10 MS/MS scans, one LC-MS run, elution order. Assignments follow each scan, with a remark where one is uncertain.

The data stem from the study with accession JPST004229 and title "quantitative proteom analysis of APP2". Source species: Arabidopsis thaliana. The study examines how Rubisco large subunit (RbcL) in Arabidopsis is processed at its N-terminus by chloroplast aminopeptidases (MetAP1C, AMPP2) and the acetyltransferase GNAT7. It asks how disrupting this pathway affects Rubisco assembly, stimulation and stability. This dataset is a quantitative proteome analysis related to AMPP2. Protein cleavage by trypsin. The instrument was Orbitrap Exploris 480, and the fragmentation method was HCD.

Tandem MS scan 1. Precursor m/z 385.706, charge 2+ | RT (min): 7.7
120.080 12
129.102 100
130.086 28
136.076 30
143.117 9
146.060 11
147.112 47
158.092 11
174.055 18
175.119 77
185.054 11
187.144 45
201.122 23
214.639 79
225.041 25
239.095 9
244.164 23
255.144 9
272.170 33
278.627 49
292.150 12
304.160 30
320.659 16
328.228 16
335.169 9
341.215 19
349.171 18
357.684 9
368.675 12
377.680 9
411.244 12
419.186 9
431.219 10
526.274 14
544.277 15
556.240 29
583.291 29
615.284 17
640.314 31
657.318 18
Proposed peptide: LSDNPPK - 95%
Backbone bonds with an ion: 5 of 6 | Neutral mass: 769.397 Da
Matched peaks: 129.102 [y1-H2O], 130.086 [y1-NH3], 147.112 [y1], 201.122 [b2], 244.164 [y2], 341.215 [y3], 657.318 [y6]

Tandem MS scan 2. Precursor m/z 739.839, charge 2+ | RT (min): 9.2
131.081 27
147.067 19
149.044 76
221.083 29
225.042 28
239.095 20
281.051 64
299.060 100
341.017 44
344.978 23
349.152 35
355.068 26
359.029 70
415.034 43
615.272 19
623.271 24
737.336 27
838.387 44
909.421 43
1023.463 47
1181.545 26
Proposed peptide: EPASANATTSSAESR - 90%
Backbone bonds with an ion: 5 of 14 | Protein's organism: Arabidopsis thaliana | Neutral mass: 1477.663 Da
Matched peaks: 623.271 [b7-H2O], 737.336 [y7], 838.387 [y8], 909.421 [y9], 1023.463 [y10], 1181.545 [y12]

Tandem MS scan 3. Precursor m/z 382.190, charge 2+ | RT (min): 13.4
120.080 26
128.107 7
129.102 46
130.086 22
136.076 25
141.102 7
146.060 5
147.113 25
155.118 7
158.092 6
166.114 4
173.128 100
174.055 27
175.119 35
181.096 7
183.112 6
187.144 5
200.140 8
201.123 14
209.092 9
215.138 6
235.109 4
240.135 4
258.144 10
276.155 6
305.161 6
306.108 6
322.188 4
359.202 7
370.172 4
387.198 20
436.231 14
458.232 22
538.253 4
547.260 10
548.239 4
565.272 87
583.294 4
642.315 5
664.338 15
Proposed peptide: AGAPYER - 45%; or YAAPADR - 10%
The fragments do not clearly separate these candidates.
Neutral mass: 762.365 Da
Matched peaks (best match): 136.076 [immonium Y], 158.092 [y1-NH3], 175.119 [y1], 547.260 [y4-NH3]

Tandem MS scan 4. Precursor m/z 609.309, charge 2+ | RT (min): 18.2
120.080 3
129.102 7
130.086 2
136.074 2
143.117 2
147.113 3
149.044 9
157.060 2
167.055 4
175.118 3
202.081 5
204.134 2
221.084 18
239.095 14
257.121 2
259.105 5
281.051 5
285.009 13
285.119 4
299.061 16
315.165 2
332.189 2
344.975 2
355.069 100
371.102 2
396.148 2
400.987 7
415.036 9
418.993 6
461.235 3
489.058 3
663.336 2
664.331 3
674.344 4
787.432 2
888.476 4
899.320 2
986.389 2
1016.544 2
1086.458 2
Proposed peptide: SNGATLNVEQGK - 90%
Backbone bonds with an ion: 9 of 11 | Neutral mass: 1216.603 Da
Matched peaks: 129.102 [y1-H2O], 130.086 [y1-NH3], 147.113 [y1], 202.081 [b2], 204.134 [y2], 259.105 [b3], 315.165 [y3-NH3], 332.189 [y3], 461.235 [y4], 674.344 [y6], 787.432 [y7], 888.476 [y8], 1016.544 [y10]

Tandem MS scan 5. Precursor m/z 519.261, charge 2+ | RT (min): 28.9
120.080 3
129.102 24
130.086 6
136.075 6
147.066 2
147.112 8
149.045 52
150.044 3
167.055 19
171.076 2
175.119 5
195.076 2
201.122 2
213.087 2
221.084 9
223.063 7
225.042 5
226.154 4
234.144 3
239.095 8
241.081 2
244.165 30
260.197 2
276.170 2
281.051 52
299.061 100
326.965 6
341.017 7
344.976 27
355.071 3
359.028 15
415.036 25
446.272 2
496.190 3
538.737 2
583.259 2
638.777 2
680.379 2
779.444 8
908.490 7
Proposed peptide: EEGGYEIIK - 90%
Backbone bonds with an ion: 4 of 8 | Neutral mass: 1036.507 Da
Matched peaks: 129.102 [y1-H2O], 130.086 [y1-NH3], 136.075 [immonium Y], 147.112 [y1], 241.081 [b2-H2O], 260.197 [y2], 779.444 [y7], 908.490 [y8]

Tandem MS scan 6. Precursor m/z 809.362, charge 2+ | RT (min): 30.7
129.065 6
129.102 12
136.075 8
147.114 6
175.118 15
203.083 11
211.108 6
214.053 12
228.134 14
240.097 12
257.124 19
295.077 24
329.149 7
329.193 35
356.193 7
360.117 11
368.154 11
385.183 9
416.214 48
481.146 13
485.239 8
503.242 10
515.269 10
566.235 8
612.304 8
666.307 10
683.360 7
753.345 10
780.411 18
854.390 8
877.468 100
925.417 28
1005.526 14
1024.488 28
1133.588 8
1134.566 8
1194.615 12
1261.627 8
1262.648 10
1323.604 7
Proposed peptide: M(ox)M(ox)EGIVATSYSPGDK - 99%
Backbone bonds with an ion: 11 of 14 | Neutral mass: 1616.709 Da
Matched peaks: 129.102 [y1-H2O], 136.075 [immonium Y], 147.114 [y1], 295.077 [b2], 416.214 [y4], 481.146 [b4], 485.239 [y5-H2O], 503.242 [y5], 666.307 [y6], 753.345 [y7], 854.390 [y8], 925.417 [y9], 1024.488 [y10], 1194.615 [y12]

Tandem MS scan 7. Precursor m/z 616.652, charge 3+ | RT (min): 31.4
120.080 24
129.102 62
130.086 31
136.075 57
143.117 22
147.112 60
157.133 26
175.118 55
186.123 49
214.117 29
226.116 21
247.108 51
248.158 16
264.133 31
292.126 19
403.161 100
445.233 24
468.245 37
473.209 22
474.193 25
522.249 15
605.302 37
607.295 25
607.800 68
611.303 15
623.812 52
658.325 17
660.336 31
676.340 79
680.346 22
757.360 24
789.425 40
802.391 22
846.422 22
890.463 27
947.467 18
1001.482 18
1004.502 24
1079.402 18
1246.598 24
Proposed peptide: RPLSSSSSVTSVADEGIR - 90%
Backbone bonds with an ion: 5 of 17 | Protein's organism: Arabidopsis thaliana | Neutral mass: 1846.934 Da
Matched peaks: 175.118 [y1], 611.303 [b6-NH3], 660.336 [y6], 802.391 [b8], 846.422 [y8], 947.467 [y9]
Another precursor seems to contribute: QYQALGGGANTIAHGYTK, charge 3, m/z 617.31; its peaks: 147.112 [y1], 248.158 [y2], 292.126 [b2], 605.302 [y5], 890.463 [y8], 1004.502 [y9], 1246.598 [y13]

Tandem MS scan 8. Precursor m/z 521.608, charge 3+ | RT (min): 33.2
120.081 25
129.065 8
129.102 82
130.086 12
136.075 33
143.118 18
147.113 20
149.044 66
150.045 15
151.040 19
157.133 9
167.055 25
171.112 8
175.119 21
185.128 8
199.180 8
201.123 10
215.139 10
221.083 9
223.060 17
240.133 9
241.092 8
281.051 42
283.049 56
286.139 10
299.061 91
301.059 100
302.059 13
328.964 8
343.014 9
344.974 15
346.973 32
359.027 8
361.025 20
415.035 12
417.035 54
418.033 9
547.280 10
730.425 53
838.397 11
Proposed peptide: GDILAVGVTEKDM(ox)AK - 90%
Backbone bonds with an ion: 4 of 14 | Neutral mass: 1561.802 Da
Matched peaks: 129.102 [y1-H2O], 130.086 [y1-NH3], 147.113 [y1], 201.123 [y2-NH3], 286.139 [b3], 547.280 [y10^2], 838.397 [y7]

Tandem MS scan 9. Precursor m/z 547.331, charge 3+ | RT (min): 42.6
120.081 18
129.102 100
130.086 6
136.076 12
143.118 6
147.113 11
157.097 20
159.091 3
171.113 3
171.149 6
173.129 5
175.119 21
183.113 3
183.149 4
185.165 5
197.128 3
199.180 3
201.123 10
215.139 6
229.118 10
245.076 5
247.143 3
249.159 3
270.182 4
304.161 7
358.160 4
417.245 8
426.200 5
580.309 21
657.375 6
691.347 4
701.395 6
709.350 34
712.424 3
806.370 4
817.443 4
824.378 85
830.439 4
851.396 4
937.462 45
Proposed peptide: VVKPFDGEGLKPLLK - 60%
Neutral mass: 1638.971 Da
Matched peaks: 120.081 [immonium F], 129.102 [y1-H2O], 130.086 [y1-NH3], 147.113 [y1], 171.149 [a2], 657.375 [y12^2], 712.424 [y13-H2O^2]

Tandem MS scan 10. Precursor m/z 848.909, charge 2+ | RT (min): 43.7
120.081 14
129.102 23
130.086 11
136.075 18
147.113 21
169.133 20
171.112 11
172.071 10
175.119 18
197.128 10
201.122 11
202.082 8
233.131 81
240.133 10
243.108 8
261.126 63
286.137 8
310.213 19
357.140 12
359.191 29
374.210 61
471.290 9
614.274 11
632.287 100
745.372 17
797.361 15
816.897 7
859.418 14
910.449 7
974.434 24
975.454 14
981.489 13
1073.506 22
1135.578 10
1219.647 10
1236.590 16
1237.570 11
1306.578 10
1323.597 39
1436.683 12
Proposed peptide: M(ox)LISYVDNLPSGDEK - 99%
Backbone bonds with an ion: 8 of 14 | Protein's organism: Arabidopsis thaliana | Neutral mass: 1695.803 Da
Matched peaks: 129.102 [y1-H2O], 130.086 [y1-NH3], 136.075 [immonium Y], 147.113 [y1], 197.128 [b2-CH4SO], 201.122 [int IS], 233.131 [a2], 261.126 [b2], 310.213 [b3-CH4SO], 357.140 [int PSGD], 374.210 [b3], 614.274 [y6-H2O], 632.287 [y6], 745.372 [y7], 859.418 [y8], 974.434 [y9], 1073.506 [y10], 1306.578 [y12-NH3], 1323.597 [y12], 1436.683 [y13]